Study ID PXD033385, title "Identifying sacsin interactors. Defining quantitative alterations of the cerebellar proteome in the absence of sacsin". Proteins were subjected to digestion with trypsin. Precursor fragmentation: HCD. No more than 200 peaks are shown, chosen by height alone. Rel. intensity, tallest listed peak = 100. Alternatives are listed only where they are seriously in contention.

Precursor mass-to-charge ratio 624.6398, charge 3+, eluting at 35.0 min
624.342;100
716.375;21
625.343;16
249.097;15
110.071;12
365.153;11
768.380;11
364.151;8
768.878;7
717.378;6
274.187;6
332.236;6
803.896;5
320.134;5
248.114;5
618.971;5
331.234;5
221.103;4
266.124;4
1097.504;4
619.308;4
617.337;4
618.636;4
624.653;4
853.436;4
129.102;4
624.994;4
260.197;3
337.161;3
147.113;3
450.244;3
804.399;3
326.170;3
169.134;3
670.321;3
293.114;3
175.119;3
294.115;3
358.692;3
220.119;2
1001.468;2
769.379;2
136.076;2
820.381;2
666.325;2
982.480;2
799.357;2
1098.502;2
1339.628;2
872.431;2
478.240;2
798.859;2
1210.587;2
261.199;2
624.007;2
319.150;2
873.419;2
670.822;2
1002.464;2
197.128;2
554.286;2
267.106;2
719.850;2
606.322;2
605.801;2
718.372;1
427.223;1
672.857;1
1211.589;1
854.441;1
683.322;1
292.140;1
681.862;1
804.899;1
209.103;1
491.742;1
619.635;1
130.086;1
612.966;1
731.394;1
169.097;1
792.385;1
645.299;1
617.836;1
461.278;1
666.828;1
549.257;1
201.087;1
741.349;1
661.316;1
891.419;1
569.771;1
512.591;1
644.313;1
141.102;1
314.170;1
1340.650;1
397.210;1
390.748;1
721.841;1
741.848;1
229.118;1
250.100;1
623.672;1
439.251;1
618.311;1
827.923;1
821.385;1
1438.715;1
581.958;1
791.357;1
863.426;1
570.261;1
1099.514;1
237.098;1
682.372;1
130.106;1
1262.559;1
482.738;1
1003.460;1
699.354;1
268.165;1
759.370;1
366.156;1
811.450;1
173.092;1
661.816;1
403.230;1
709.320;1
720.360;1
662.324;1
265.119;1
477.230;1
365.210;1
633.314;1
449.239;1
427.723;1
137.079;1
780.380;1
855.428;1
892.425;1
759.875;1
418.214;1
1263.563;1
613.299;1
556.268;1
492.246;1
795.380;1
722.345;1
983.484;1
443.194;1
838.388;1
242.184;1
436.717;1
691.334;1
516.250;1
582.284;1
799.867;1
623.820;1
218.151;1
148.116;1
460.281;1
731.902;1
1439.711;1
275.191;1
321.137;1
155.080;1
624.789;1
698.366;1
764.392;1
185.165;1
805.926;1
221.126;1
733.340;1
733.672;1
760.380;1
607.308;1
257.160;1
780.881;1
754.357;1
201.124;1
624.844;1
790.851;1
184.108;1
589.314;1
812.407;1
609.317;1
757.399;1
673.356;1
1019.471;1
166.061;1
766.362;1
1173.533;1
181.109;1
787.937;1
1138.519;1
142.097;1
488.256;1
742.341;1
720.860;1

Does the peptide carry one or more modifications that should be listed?
No.

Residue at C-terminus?
Arginine (R)

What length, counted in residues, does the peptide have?
16 amino acid residues.

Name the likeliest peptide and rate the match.
QHAPVEIDEHPCIEVR
Posterior probability: 99%
Could also be: none close

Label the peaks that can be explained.
110.071 (imm(H)) | 141.102 (AP-CO internal) | 169.097 (AP internal) | 169.134 (PV-CO internal) | 175.119 (y1) | 181.109 (HA-CO internal) | 197.128 (PV internal) | 201.124 (VE-CO internal) | 209.103 (HA internal) | 229.118 (VE internal) | 248.114 (b2-H2O) | 249.097 (b2-NH3) | 250.100 (b2-NH3 isotope) | 257.160 (y2-NH3) | 266.124 (b2) | 268.165 (APV internal) | 274.187 (y2) | 275.191 (y2 isotope) | 319.150 (b3-H2O) | 320.134 (b3-NH3) | 321.137 (b3-NH3 isotope) | 326.170 (PVE internal) | 337.161 (b3) | 358.692 (y6++) | 397.210 (APVE internal) | 403.230 (y3) | 418.214 (y7-H2O++) | 427.223 (y7++) | 427.723 (y7++ isotope) | 436.717 (b8-H2O++) | 443.194 (PCIE internal) | 482.738 (y8-H2O++) | 491.742 (y8++) | 492.246 (y8++ isotope) | 512.591 (y13+++) | 516.250 (b5-NH3) | 549.257 (y9++) | 554.286 (PVEID internal) | 569.771 (b10-H2O++) | 570.261 (b10-NH3++) | 581.958 (y15+++) | 605.801 (y10++) | 618.636 (prec-H2O+++) | 618.971 (prec-H2O+++ isotope) | 619.308 (prec-H2O+++ 2nd isotope) | 644.313 (b6-H2O) | 645.299 (b6-NH3) | 661.316 (y11-H2O++) | 661.816 (y11-H2O++ isotope) | 662.324 (y11-H2O++ 2nd isotope) | 670.321 (y11++) | 670.822 (y11++ isotope) | 683.322 (PVEIDE internal) | 698.366 (y6-H2O) | 699.354 (y6-NH3) | 716.375 (y6) | 717.378 (y6 isotope) | 719.850 (y12++) | 757.399 (b7-H2O) | 759.370 (y13-H2O++) | 759.875 (y13-H2O++ isotope) | 760.380 (y13-H2O++ 2nd isotope) | 768.380 (y13++) | 768.878 (y13++ isotope) | 769.379 (y13++ 2nd isotope) | 791.357 (b14-NH3++) | 795.380 (y14-NH3++) | 803.896 (y14++) | 804.399 (y14++ isotope) | 804.899 (y14++ 2nd isotope) | 853.436 (y7) | 854.441 (y7 isotope) | 863.426 (y15-H2O++) | 872.431 (y15++) | 873.419 (b8-NH3) | 982.480 (y8) | 983.484 (y8 isotope) | 1001.468 (b9-H2O) | 1002.464 (b9-H2O isotope) | 1003.460 (b9-H2O 2nd isotope) | 1019.471 (b9) | 1097.504 (y9) | 1098.502 (y9 isotope) | 1099.514 (y9 2nd isotope) | 1138.519 (b10-H2O) | 1210.587 (y10) | 1211.589 (y10 isotope) | 1339.628 (y11) | 1438.715 (y12) | 1439.711 (y12 isotope)